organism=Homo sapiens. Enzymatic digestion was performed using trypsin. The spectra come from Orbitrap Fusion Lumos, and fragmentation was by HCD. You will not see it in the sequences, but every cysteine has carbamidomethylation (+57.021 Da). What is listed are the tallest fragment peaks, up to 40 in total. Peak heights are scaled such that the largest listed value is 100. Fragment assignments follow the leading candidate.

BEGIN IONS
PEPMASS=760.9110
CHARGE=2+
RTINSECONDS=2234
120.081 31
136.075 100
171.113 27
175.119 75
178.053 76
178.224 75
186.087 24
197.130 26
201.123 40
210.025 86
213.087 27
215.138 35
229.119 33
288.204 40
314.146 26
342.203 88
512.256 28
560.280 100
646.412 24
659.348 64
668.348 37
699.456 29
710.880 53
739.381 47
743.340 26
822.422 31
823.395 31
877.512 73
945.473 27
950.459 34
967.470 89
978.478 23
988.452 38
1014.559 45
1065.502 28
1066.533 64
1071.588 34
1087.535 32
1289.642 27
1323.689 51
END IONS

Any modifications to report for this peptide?
Yes, modified as follows: a heavy SILAC label on K14.

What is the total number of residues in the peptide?
It contains 14 residues.

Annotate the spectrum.
ion	m/z
y_4	512.256
y_6 +GV	668.348
y_7 +A	739.381
y_9 +NN	967.470
y_10 +V	1066.533
b_2 +LD	229.119
b_3 +I	342.203
a_2	201.123

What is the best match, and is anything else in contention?
LDILVNNAGVNNEK[Label:13C(6)15N(2)]
Certainty: 99%

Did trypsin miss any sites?
None.